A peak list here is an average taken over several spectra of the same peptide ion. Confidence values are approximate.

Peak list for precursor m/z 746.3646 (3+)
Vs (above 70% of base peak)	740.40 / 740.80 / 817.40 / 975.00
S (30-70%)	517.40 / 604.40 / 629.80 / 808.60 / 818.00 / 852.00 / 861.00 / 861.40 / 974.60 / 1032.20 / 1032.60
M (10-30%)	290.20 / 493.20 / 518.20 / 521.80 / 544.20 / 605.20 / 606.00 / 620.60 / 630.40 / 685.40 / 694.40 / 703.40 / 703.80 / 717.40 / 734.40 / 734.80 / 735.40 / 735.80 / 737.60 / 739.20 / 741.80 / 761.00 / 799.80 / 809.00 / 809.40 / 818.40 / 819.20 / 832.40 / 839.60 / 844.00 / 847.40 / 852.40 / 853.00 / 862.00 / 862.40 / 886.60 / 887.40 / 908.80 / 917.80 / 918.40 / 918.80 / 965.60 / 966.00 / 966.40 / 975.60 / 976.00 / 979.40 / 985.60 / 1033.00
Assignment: RGTGGVDTAAVGDTFDISNLDR [0.99]
Mods: none
Chemical formula: C92H149N29O36
Calculated monoisotopic mass: 2236.0720 Da
Share of listed intensity explained: 41%
Bond coverage: 11 of 21
Peak labels: 740.40 p-H2O+++, 817.40 b17++, 604.40 y5, 517.40 y4, 974.60 b20++, 861.00 b18++, 808.60 b17-H2O++, 852.00 b18-H2O++, 629.80 b14++, 1032.20 b21++, 832.40 y7, 290.20 y2, 979.40 y8, 985.60 b11, 761.00 b16++, 918.40 b19++, 521.80 b12++, 886.60 b10, 717.40 y6

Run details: The biological material was derived from Danio rerio. Precursor fragmentation: CID. The fragment scans are low resolution (about ±0.5 m/z).